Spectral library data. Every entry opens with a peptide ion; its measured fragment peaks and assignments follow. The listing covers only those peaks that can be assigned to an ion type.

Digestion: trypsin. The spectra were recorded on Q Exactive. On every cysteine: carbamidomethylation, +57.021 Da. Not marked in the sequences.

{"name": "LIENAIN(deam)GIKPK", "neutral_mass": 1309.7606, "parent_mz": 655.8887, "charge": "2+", "mz_values": [129.102, 147.112, 199.181, 226.155, 227.176, 244.165, 286.139, 297.119, 315.130, 357.175, 372.260, 428.212, 542.365, 770.477, 841.509, 1084.590], "intensity_values": [95.4, 9.0, 100.0, 9.3, 28.5, 31.2, 4.7, 8.6, 15.4, 4.7, 8.9, 6.6, 24.4, 6.0, 7.0, 9.0], "ion": ["y1-H2O", "y1", "a2", "y2-H2O", "b2", "y2", "internal-IN(deam)G", "internal-ENA-H2O", "internal-ENA", "internal-IEN", "y3", "internal-IENA", "y5", "y7", "y8", "y10"]}
Probability correct: 0.98